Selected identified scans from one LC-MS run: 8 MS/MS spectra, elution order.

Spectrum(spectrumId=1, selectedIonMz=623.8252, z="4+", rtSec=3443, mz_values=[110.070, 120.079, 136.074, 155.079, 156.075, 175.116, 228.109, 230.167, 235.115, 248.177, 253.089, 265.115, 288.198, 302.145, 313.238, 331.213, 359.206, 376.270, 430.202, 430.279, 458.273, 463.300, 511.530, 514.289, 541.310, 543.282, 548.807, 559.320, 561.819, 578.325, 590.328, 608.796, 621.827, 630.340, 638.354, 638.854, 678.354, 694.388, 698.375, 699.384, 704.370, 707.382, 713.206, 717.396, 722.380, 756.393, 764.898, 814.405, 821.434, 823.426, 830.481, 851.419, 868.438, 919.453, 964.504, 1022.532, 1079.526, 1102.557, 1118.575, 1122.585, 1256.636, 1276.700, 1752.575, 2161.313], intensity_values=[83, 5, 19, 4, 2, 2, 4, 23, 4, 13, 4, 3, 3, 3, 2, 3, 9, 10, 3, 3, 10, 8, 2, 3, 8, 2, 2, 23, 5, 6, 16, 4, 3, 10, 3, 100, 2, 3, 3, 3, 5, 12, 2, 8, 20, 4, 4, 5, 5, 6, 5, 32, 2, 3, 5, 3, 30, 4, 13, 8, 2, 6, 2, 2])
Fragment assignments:
- 638.854: y9 2+
- 110.070: immonium H
- 851.419: b5
- 1079.526: b7
- 230.167: cleaved tag
- 559.320: b3
- 722.380: b4
- 136.074: immonium Y
- 590.328: y8 2+
- 707.382: y10 2+
- 458.273: b2
- 630.340: y9-NH3 2+
- 376.270: y1
- 359.206: b1
- 541.310: b3-H2O
- 717.396: y4-NH3
- 463.300: y2
- 578.325: y3
- 823.426: a5
- 1276.700: y9
- 964.504: b6
- 120.079: immonium F
- 704.370: b4-H2O
- 830.481: y5-NH3
- 821.434: y12 2+
- 561.819: y7 2+
- 608.796: b8 2+
- 155.079: internal PG
- 764.898: y11 2+
- 235.115: internal HP
- 253.089: internal DH
- 430.279: a2
- 331.213: a1
- 430.202: internal PGFQ
- 699.384: internal PGFQIR
- 302.145: internal PGF
- 265.115: internal TY
- 694.388: a4
- 698.375: y10-H2O 2+
- 543.282: internal PGFQI
Rank 1: [+229.1629]-EVTYELDHPGFQIRDSK[+229.1629]
Confidence: secure, 99%
Molecular formula: C106[13C]8H176N26[15N]2O34 | Monoisotopic mass: 2491.3113 Da | Precursor error: -15.9 ppm | Cleavages seen: 13 of 16

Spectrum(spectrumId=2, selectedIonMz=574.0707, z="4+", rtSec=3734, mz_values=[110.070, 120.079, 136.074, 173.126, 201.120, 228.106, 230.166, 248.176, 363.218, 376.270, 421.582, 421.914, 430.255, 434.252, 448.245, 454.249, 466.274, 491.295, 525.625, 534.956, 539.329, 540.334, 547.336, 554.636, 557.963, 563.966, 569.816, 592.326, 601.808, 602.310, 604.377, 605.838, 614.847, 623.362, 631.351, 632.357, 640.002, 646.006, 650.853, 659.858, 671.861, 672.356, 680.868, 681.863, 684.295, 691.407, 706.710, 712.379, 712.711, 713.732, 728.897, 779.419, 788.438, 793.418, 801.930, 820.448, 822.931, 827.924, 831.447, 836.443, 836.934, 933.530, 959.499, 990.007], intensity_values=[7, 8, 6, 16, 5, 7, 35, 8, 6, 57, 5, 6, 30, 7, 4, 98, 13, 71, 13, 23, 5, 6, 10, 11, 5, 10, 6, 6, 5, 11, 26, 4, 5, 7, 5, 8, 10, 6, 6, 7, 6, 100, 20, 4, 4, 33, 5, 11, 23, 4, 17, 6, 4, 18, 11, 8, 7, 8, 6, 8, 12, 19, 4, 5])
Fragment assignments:
- 672.356: b10-NH3 2+
- 454.249: b10 3+
- 491.295: y2
- 376.270: y1
- 230.166: cleaved tag
- 691.407: y4
- 604.377: y3
- 534.956: b12 3+
- 680.868: b10 2+
- 933.530: y6
- 793.418: b12-NH3 2+
- 728.897: b11-NH3 2+
- 173.126: internal SL-CO
- 466.274: b6 2+
- 836.934: b13-NH3 2+
- 801.930: b12 2+
- 547.336: b3
- 640.002: b15 3+
- 563.966: b13 3+
- 120.079: immonium F
- 820.448: y5
- 836.443: b13-H2O 2+
- 623.362: b9 2+
- 434.252: b2
- 671.861: b10-H2O 2+
- 363.218: b7 3+
- 569.816: prec-NH3 4+
- 614.847: b9-NH3 2+
- 201.120: internal SL
- 959.499: b15 2+
- 681.863: y10 2+
Rank 1: [+229.1629]-GFLLRDRGTDLESLDK[+229.1629]
Confidence: secure, 99%
Molecular formula: C95[13C]8H171N25[15N]2O31 | Monoisotopic mass: 2292.2843 Da | Precursor error: -13.3 ppm | Cleavages seen: 11 of 15

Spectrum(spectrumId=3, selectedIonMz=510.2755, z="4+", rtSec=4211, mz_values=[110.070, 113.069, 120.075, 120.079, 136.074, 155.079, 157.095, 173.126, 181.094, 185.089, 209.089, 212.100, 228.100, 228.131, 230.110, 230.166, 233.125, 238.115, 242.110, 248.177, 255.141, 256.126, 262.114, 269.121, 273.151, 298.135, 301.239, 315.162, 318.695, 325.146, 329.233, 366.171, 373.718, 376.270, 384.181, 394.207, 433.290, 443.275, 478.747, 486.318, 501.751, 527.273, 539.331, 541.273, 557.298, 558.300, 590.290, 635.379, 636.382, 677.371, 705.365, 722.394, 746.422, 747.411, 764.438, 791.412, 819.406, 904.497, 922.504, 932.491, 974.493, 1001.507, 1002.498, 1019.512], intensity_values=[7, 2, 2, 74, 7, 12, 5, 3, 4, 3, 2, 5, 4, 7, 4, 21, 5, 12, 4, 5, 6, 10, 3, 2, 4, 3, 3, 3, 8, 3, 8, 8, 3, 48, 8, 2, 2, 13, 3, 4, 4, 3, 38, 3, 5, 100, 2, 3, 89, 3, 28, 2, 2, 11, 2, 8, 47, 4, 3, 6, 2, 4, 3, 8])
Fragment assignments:
- 558.300: b3
- 636.382: y3
- 120.079: immonium F
- 376.270: y1
- 819.406: b5
- 539.331: y2
- 705.365: b4
- 230.166: cleaved tag
- 443.275: b2
- 238.115: internal PGT-H2O
- 155.079: internal PG
- 747.411: y4-NH3
- 256.126: internal PGT
- 384.181: internal PGTQ
- 318.695: y3 2+
- 791.412: a5
- 329.233: b1
- 1019.512: b7
- 136.074: immonium Y
- 228.131: internal NL
- 932.491: b6
- 157.095: internal SP-CO
- 212.100: internal TQ-H2O
- 904.497: y6-H2O
- 1001.507: b7-H2O
- 230.110: internal TQ
- 242.110: internal SPG
- 301.239: a1
- 922.504: y6
- 677.371: a4
- 262.114: internal FN
- 185.089: internal SP
- 541.273: b3-NH3
- 315.162: internal NLS
- 1002.498: b7-NH3
- 764.438: y4
Rank 1: [+229.1629]-VNDFNLSPGTQPYK[+229.1629]
Confidence: secure, 99%
Molecular formula: C87[13C]8H146N20[15N]2O27 | Monoisotopic mass: 2037.0937 Da | Precursor error: -10.2 ppm | Cleavages seen: 12 of 13

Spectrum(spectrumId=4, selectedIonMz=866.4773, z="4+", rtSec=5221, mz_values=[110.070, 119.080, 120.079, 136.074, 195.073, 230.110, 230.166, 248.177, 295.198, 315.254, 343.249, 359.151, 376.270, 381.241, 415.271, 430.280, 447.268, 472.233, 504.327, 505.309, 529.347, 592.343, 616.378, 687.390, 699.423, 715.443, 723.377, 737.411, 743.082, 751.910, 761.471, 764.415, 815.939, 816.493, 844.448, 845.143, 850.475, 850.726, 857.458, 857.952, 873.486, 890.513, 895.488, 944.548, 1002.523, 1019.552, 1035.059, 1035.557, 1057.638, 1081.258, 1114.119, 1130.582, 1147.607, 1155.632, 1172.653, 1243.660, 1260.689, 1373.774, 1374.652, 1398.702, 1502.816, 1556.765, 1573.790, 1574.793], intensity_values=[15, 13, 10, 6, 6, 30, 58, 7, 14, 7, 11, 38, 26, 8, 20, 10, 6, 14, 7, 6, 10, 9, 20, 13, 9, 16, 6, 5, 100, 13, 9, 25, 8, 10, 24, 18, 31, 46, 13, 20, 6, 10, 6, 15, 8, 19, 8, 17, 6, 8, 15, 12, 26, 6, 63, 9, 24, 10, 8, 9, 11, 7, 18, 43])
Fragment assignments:
- 1172.653: b9
- 230.166: cleaved tag
- 850.726: prec-CH4SO 4+ isotope
- 850.475: prec-CH4SO 4+
- 376.270: y1
- 764.415: y15 3+
- 616.378: b4
- 415.271: y5-CH4SO 2+
- 715.443: b5
- 944.548: b7
- 343.249: b1
- 816.493: b6
- 430.280: b2
- 529.347: b3
- 315.254: a1
- 1057.638: b8
- 447.268: y5 2+
- 1155.632: b9-NH3
Rank 1: [+229.1629]-LSVSVTQLDPK[+229.1629]EEELSLQDITM[+15.9949]RK[+229.1629]
Confidence: probable, 90%
Molecular formula: C142[13C]12H263N34[15N]3O49S | Monoisotopic mass: 3461.9260 Da | Precursor error: -13.2 ppm | Cleavages seen: 11 of 23

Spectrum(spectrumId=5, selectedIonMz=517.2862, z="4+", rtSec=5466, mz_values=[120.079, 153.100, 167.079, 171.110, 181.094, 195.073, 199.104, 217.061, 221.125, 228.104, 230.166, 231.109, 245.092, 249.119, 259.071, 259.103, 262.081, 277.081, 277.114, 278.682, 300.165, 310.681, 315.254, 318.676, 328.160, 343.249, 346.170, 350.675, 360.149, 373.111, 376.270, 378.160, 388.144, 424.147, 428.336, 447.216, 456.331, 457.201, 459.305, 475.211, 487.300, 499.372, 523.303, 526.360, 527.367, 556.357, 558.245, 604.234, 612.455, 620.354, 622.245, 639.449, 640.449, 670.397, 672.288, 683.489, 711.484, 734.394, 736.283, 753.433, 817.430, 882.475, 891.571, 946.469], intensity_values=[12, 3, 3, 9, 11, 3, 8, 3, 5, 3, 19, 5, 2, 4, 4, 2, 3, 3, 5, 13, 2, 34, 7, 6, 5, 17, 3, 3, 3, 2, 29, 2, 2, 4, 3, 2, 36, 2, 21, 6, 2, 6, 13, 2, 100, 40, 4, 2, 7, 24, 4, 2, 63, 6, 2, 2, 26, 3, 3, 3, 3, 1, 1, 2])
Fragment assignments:
- 527.367: b3
- 640.449: b4
- 556.357: y3-CH4SO
- 456.331: b2
- 310.681: y3 2+
- 376.270: y1
- 711.484: b5
- 620.354: y3
- 459.305: y2-CH4SO
- 230.166: cleaved tag
- 343.249: b1
- 523.303: y2
- 278.682: y3-CH4SO 2+
- 120.079: immonium F
- 181.094: internal PT-H2O
- 171.110: internal PT-CO
- 199.104: internal PT
- 315.254: a1
- 612.455: a4
- 475.211: internal PTFE
- 670.397: y4-CH4SO
- 499.372: a3
- 328.160: internal PTF-H2O
- 221.125: internal TF-CO
- 231.109: internal TF-H2O
- 277.114: internal FE
- 249.119: internal TF
- 259.071: internal EM[+15.9949]-H2O
- 424.147: internal FEM[+15.9949]
- 622.245: internal PTFEM[+15.9949]
- 346.170: internal PTF
- 736.283: internal PTFEM[+15.9949]N
- 277.081: internal EM[+15.9949]
- 734.394: y4
- 360.149: internal TFE-H2O
- 817.430: y5-CH4SO
- 262.081: internal M[+15.9949]N
- 428.336: a2
- 683.489: a5
- 259.103: internal FE-H2O
- 245.092: internal PM[+15.9949]
- 378.160: internal TFE
- 946.469: y6-CH4SO
- 891.571: b7-H2O
Rank 1: [+229.1629]-ILALAPTFEM[+15.9949]NPM[+15.9949]K[+229.1629]
Confidence: secure, 99%
Molecular formula: C88[13C]8H158N18[15N]2O25S2 | Monoisotopic mass: 2065.1358 Da | Precursor error: -9.7 ppm | Cleavages seen: 9 of 13

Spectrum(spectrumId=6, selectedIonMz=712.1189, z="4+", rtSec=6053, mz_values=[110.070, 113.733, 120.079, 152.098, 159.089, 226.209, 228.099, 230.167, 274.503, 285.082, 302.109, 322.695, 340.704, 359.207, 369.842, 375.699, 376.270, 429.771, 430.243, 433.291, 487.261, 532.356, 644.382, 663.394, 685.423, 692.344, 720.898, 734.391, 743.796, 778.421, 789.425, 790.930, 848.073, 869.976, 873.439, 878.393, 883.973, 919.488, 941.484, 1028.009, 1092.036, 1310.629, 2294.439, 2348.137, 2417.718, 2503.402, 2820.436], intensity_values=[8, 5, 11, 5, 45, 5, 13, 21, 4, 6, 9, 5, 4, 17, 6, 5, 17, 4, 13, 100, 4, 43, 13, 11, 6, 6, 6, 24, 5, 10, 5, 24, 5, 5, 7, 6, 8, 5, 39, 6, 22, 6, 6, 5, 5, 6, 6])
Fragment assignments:
- 433.291: y2
- 159.089: immonium W
- 532.356: y3
- 941.484: b15 2+
- 790.930: b13 2+
- 734.391: b12 2+
- 1092.036: b17 2+
- 230.167: cleaved tag
- 376.270: y1
- 359.207: b1
- 430.243: b2
- 663.394: y4
- 778.421: y5
- 302.109: internal WD
- 883.973: b14 2+
- 873.439: b7
Rank 1: [+229.1629]-EAPGTTSPLRVELWDWDMVGK[+229.1629]
Confidence: secure, 99%
Molecular formula: C123[13C]8H203N29[15N]2O37S | Monoisotopic mass: 2844.4886 Da | Precursor error: -14.8 ppm | Cleavages seen: 12 of 20

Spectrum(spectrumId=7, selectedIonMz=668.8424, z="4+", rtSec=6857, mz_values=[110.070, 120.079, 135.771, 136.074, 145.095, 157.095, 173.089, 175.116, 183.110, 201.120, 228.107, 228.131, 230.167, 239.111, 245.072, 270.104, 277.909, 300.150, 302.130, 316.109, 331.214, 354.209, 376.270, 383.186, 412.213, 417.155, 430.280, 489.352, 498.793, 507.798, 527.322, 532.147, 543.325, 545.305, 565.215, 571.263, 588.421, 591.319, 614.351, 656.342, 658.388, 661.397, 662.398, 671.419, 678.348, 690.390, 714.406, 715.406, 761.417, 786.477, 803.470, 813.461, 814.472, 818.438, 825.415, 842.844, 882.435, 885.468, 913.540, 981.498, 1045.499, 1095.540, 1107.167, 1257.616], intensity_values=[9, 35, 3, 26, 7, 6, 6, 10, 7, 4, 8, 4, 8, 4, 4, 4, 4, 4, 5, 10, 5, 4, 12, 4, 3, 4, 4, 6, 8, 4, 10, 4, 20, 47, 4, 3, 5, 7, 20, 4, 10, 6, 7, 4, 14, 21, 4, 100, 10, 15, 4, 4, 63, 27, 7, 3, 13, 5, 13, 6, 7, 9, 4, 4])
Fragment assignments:
- 715.406: b5
- 814.472: b6
- 545.305: b3
- 120.079: immonium F
- 818.438: y8-CH4SO
- 136.074: immonium Y
- 614.351: y6-CH4SO
- 786.477: a6
- 678.348: y6
- 913.540: b7
- 882.435: y8
- 658.388: b4
- 527.322: y5-CH4SO
- 175.116: y1
- 316.109: internal AED
- 761.417: y7-CH4SO
- 1095.540: y10-CH4SO
- 230.167: cleaved tag
- 591.319: y5
- 1045.499: y9
- 145.095: internal TA-CO
- 183.110: internal VT-H2O
- 825.415: y7
- 981.498: y9-CH4SO
- 173.089: internal TA
- 157.095: internal GV
- 302.130: internal TAE
- 331.214: b1
- 245.072: internal ED
- 417.155: internal TAED
- 430.280: b2
- 228.131: internal LN
- 201.120: internal VT
- 300.150: internal DAL
- 571.263: y10-H2O 2+
Rank 1: [+229.1629]-TVDIGVVTAEDALNYGFSGVM[+15.9949]LR
Confidence: secure, 99%
Molecular formula: C115[13C]4H191N28[15N]O38S | Monoisotopic mass: 2671.3730 Da | Precursor error: -12.2 ppm | Cleavages seen: 13 of 22

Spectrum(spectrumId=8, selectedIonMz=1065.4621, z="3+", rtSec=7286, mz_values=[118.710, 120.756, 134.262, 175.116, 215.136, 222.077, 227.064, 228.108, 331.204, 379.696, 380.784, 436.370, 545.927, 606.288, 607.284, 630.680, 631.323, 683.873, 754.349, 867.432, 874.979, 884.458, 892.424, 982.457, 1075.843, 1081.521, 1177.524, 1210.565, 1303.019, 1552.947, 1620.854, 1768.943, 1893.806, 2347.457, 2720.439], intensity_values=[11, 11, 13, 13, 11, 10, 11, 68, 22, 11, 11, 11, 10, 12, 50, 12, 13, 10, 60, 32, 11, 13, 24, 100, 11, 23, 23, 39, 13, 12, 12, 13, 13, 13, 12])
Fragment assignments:
- 982.457: b6
- 754.349: b4
- 607.284: b3
- 1210.565: b8
- 867.432: b5
- 892.424: y7
- 1177.524: y10-CH4SO
- 1081.521: b7
- 331.204: y3
- 175.116: y1
- 631.323: y5
Rank 1: [+229.1629]-DFDFLDVELEDAEGESM[+15.9949]DNFNWGVR
Confidence: probable, 90%
Molecular formula: C137[13C]4H201N32[15N]O50S | Monoisotopic mass: 3193.4025 Da | Precursor error: -11.9 ppm | Cleavages seen: 10 of 24

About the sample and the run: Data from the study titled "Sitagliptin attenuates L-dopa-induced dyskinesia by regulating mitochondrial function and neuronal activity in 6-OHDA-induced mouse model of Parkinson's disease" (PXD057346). Sample organism: Mus musculus. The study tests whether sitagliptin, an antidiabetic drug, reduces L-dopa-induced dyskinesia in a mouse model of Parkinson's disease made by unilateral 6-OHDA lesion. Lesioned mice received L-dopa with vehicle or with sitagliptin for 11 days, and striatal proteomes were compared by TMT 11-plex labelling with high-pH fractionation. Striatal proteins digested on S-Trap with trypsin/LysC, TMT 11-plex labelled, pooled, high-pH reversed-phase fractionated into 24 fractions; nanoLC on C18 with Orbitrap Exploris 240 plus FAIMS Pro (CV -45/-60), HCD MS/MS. Recorded for this sample: run type: fraction series; material: striatum; mixed conditions: vehicle + L-dopa and sitagliptin + L-dopa; fraction: fraction 07. Proteolysis: trypsin. How were the spectra acquired? On Orbitrap Exploris 240, using HCD.